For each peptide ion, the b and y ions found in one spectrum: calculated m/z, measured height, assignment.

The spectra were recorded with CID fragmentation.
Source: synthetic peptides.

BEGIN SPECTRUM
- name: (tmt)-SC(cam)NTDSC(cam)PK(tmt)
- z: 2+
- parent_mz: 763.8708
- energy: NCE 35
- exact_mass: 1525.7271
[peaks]
317.202   0.03 <b1+>
376.276   0.10 <y1+>
473.328   0.37 <y2+>
477.233   0.05 <b2+>
591.276   0.12 <b3+>
605.773   0.02 <y8++>
633.359   0.07 <y3+>
692.323   0.07 <b4+>
720.391   1.00 <y4+>
807.350   0.82 <b5+>
835.418   0.06 <y5+>
894.382   0.04 <b6+>
936.466   0.09 <y6+>
1050.509   0.05 <y7+>
1054.413   0.20 <b7+>
1151.466   0.02 <b8+>
1210.539   0.04 <y8+>
END SPECTRUM

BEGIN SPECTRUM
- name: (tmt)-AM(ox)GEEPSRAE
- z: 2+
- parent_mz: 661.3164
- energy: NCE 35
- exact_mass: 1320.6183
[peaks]
219.098   0.03 <y2+>
301.207   0.09 <b1+>
344.667   0.03 <y6++>
375.199   0.03 <y3+>
409.188   0.01 <y7++>
448.243   0.06 <b2+>
462.231   0.06 <y4+>
505.264   0.03 <b3+>
511.216   0.04 <y9++>
552.271   0.42 <b8++>
559.283   1.00 <y5+>
587.790   0.37 <b9++>
634.307   0.42 <b4+>
688.326   0.34 <y6+>
763.349   0.61 <b5+>
817.369   0.06 <y7+>
860.402   0.01 <b6+>
874.390   0.19 <y8+>
947.434   0.03 <b7+>
1021.425   0.11 <y9+>
1103.535   0.03 <b8+>
END SPECTRUM

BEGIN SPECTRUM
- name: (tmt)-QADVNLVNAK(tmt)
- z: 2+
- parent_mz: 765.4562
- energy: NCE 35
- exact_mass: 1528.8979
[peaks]
358.229   0.20 <b1+>
376.276   0.17 <y1+>
429.266   0.12 <b2+>
447.313   0.17 <y2+>
544.293   1.00 <b3+>
561.356   0.38 <y3+>
643.361   0.18 <b4+>
660.424   0.25 <y4+>
757.404   0.20 <b5+>
773.508   0.11 <y5+>
870.488   0.32 <b6+>
887.551   0.26 <y6+>
969.557   0.34 <b7+>
986.620   0.75 <y7+>
1083.600   0.16 <b8+>
1101.646   0.17 <y8+>
1154.637   0.13 <b9+>
1172.684   0.30 <y9+>
END SPECTRUM

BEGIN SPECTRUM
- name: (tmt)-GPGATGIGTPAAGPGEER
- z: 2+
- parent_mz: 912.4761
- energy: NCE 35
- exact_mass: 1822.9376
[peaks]
287.192   0.14 <b1+>
304.162   0.25 <y2+>
384.244   0.04 <b2+>
433.204   0.02 <y3+>
441.266   0.17 <b3+>
442.217   0.03 <y9++>
490.226   0.02 <y4+>
512.303   0.33 <b4+>
587.278   0.19 <y5+>
613.351   0.25 <b5+>
644.300   0.35 <y6+>
670.372   0.44 <b6+>
715.337   0.26 <y7+>
720.857   0.01 <y16++>
769.384   0.20 <y17++>
783.456   0.62 <b7+>
786.374   0.05 <y8+>
840.478   0.33 <b8+>
883.427   1.00 <y9+>
END SPECTRUM

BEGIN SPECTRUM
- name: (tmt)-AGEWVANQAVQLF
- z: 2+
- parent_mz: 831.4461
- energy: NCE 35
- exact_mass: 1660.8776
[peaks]
407.229   0.25 <y3+>
487.271   0.12 <b3+>
506.297   0.06 <y4+>
577.334   0.06 <y5+>
673.351   0.19 <b4+>
705.393   0.12 <y6+>
772.419   0.44 <b5+>
819.436   0.12 <y7+>
843.456   0.25 <b6+>
890.473   0.12 <y8+>
957.499   0.12 <b7+>
989.541   0.06 <y9+>
1085.558   0.25 <b8+>
1156.595   0.25 <b9+>
1255.663   1.00 <b10+>
1383.722   0.12 <b11+>
END SPECTRUM

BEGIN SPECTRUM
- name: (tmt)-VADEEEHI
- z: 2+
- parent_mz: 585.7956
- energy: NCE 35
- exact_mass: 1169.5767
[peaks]
269.161   0.12 <y2+>
329.239   0.02 <b1+>
398.203   0.07 <y3+>
400.276   0.02 <b2+>
515.303   0.30 <b3+>
520.248   1.00 <b7++>
527.246   0.04 <y4+>
644.345   0.11 <b4+>
656.289   0.11 <y5+>
773.388   0.37 <b5+>
842.353   0.03 <y7+>
902.430   0.95 <b6+>
1039.489   0.02 <b7+>
END SPECTRUM

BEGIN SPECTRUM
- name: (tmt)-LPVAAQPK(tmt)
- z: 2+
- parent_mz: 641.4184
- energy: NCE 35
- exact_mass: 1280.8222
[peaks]
343.254   0.46 <b1+>
376.276   0.05 <y1+>
440.307   0.02 <b2+>
470.295   0.08 <y7++>
473.328   0.60 <y2+>
539.375   0.08 <b3+>
601.387   0.05 <y3+>
610.413   0.11 <b4+>
672.424   0.11 <y4+>
681.450   0.08 <b5+>
743.461   0.12 <y5+>
809.508   0.23 <b6+>
842.530   0.03 <y6+>
939.582   1.00 <y7+>
END SPECTRUM

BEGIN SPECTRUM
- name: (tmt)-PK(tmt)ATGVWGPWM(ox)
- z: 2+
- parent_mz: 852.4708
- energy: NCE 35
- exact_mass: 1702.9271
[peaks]
352.133   0.06 <y2+>
449.185   0.23 <y3+>
457.297   0.06 <b5++>
506.207   0.29 <y4+>
506.831   0.16 <b6++>
599.871   0.27 <b7++>
628.382   0.33 <b8++>
676.908   0.22 <b9++>
684.481   0.09 <b2+>
689.363   0.03 <y10++>
692.286   0.28 <y5+>
755.518   0.61 <b3+>
769.948   1.00 <b10++>
791.354   0.04 <y6+>
856.566   0.02 <b4+>
913.587   0.11 <b5+>
949.424   0.03 <y8+>
1012.656   0.71 <b6+>
1020.461   0.01 <y9+>
1198.735   0.59 <b7+>
1255.756   0.49 <b8+>
1352.809   0.01 <b9+>
1538.888   0.01 <b10+>
END SPECTRUM

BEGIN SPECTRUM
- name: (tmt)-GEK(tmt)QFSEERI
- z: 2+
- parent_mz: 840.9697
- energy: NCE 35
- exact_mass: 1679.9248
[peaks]
287.192   0.05 <b1+>
288.203   0.18 <y2+>
416.234   0.16 <b2+>
417.246   0.56 <y3+>
524.813   0.09 <b5++>
546.288   0.05 <y4+>
568.329   0.08 <b6++>
632.851   0.17 <b7++>
633.320   0.61 <y5+>
697.372   0.34 <b8++>
697.878   0.23 <y9++>
773.492   0.15 <b3+>
775.422   0.76 <b9++>
780.389   0.13 <y6+>
901.551   0.16 <b4+>
908.447   0.10 <y7+>
1048.619   0.16 <b5+>
1135.651   0.12 <b6+>
1264.694   1.00 <b7+>
1265.705   0.65 <y8+>
1393.736   0.44 <b8+>
1394.748   0.30 <y9+>
END SPECTRUM

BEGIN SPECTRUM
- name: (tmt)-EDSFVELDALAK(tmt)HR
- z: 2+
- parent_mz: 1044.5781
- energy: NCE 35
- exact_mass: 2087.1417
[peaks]
312.178   0.03 <y2+>
359.213   0.05 <b1+>
474.240   0.30 <b2+>
561.272   0.05 <b3+>
576.856   0.04 <y8++>
669.436   0.06 <y3+>
690.912   0.04 <y10++>
708.340   0.16 <b4+>
740.473   0.11 <y4+>
807.409   0.15 <b5+>
807.962   0.30 <y12++>
853.557   0.07 <y5+>
865.475   0.17 <y13++>
888.993   0.19 <b12++>
924.594   1.00 <y6+>
936.451   0.40 <b6+>
957.522   0.16 <b13++>
1049.535   0.03 <b7+>
1152.705   0.25 <y8+>
1164.562   0.87 <b8+>
1235.599   0.09 <b9+>
1281.748   0.12 <y9+>
1348.683   0.03 <b10+>
1380.816   0.11 <y10+>
1419.720   0.11 <b11+>
1527.885   0.06 <y11+>
1614.917   0.26 <y12+>
1729.943   0.03 <y13+>
1914.037   0.05 <b13+>
END SPECTRUM

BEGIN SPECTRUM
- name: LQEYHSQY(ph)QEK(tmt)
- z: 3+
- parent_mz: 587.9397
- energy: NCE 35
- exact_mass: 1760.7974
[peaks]
242.150   0.18 <b2+>
317.192   0.05 <y3++>
371.193   0.07 <b3+>
376.276   0.98 <y1+>
438.707   0.05 <y4++>
443.706   0.03 <b7++>
502.736   0.13 <y5++>
505.318   0.61 <y2+>
534.256   0.14 <b4+>
546.252   0.24 <y6++>
565.221   0.31 <b8++>
614.782   0.07 <y7++>
629.250   0.47 <b9++>
633.377   0.21 <y3+>
671.315   0.10 <b5+>
693.772   0.38 <b10++>
696.313   0.28 <y8++>
758.347   0.05 <b6+>
760.835   1.00 <y9++>
824.864   0.03 <y10++>
876.407   0.05 <y4+>
886.405   0.13 <b7+>
1091.497   0.01 <y6+>
1129.435   0.08 <b8+>
END SPECTRUM